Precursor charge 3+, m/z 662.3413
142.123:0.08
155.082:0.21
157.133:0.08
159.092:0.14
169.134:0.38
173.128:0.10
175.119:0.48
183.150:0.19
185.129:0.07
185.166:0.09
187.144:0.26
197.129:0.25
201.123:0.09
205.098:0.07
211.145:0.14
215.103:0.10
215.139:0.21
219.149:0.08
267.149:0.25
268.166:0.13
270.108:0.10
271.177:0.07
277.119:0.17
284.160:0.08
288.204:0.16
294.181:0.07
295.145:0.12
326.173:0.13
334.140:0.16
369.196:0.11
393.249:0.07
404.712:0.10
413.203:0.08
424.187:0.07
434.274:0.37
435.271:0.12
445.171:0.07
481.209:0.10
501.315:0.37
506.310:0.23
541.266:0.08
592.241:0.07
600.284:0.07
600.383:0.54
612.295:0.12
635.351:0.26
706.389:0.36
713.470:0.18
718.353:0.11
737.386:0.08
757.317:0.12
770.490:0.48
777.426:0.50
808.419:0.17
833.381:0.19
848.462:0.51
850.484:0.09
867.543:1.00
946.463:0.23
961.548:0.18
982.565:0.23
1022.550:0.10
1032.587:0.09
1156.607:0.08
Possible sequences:
1) FFEGFEFVDPGLVNVLR: 99%
Modified residues: none
Monoisotopic mass: 1984.0094 Da
Mass error: -3.7 ppm
Matched intensity: 41%
Protein's organism: Frankia alni
Observed mass: 1984.002 Da
Residues the ladder does not order: F5-E6, F7-V8, N14-V15
Ion assignments:
142.123:0.08 <?>
155.082:0.21 <?>
157.133:0.08 <?>
159.092:0.14 <?>
169.134:0.38 <?>
173.128:0.10 <?>
175.119:0.48 <y1>
183.150:0.19 <?>
185.129:0.07 <?>
185.166:0.09 <?>
187.144:0.26 <?>
197.129:0.25 <?>
201.123:0.09 <?>
205.098:0.07 <?>
211.145:0.14 <?>
215.103:0.10 <?>
215.139:0.21 <?>
219.149:0.08 <?>
267.149:0.25 <a2>
268.166:0.13 <int. PGL>
270.108:0.10 <int. DPG>
271.177:0.07 <y2-NH3>
277.119:0.17 <?>
284.160:0.08 <?>
288.204:0.16 <y2>
294.181:0.07 <?>
295.145:0.12 <b2>
326.173:0.13 <?>
334.140:0.16 <int. FEG>
369.196:0.11 <?>
393.249:0.07 <?>
404.712:0.10 <?>
413.203:0.08 <?>
424.187:0.07 <b3>
434.274:0.37 <y8++>
435.271:0.12 <?>
445.171:0.07 <?>
481.209:0.10 <b4>
501.315:0.37 <y4>
506.310:0.23 <?>
541.266:0.08 <?>
592.241:0.07 <?>
600.284:0.07 <?>
600.383:0.54 <y5>
612.295:0.12 <?>
635.351:0.26 <?>
706.389:0.36 <?>
713.470:0.18 <y6>
718.353:0.11 <?>
737.386:0.08 <?>
757.317:0.12 <b6>
770.490:0.48 <y7>
777.426:0.50 <?>
808.419:0.17 <?>
833.381:0.19 <?>
848.462:0.51 <?>
850.484:0.09 <?>
867.543:1.00 <y8>
946.463:0.23 <?>
961.548:0.18 <?>
982.565:0.23 <y9>
1022.550:0.10 <?>
1032.587:0.09 <?>
1156.607:0.08 <?>
Apparently also in the isolation window: LTPVPVSEQALAAAEAFLR/3 at m/z 661.70, with b2 215.14, y3 435.27, y4 506.31, y5 635.35, y6 706.39, y7 777.43, y8 848.46, y9 961.55, b10 1022.55, y10 1032.59

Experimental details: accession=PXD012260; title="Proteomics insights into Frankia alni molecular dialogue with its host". Sample source (organism): Frankia alni ACN14a. Sample conditions: strain: ACN14a. Proteins were subjected to digestion with trypsin. Instrument = Q Exactive.